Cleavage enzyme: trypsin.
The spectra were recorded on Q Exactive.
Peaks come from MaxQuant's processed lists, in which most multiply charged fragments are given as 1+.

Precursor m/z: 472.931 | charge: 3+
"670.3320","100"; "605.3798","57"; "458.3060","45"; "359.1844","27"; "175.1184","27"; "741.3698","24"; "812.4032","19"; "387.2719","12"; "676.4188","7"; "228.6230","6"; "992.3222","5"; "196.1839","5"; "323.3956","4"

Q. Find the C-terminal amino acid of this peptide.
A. Arginine, written R.

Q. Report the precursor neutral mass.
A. First m/z − 1.00728, then × 3: 1415.771 Da.

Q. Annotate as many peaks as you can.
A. [(175.12, "y1+"), (387.27, "y3+"), (458.31, "y4+"), (605.38, "y5+"), (676.42, "y6+"), (359.18, "b3+"), (228.62, "b4++"), (670.33, "b6+"), (741.37, "b7+"), (812.40, "b8+")]

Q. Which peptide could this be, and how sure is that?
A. RMAPVDAAFAVLR
Reliability: 99%
Other contenders: none close

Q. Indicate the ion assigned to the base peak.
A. At m/z 670.3320: b6+, corresponding to the first 6 residues (RMAPVD), charge 1+.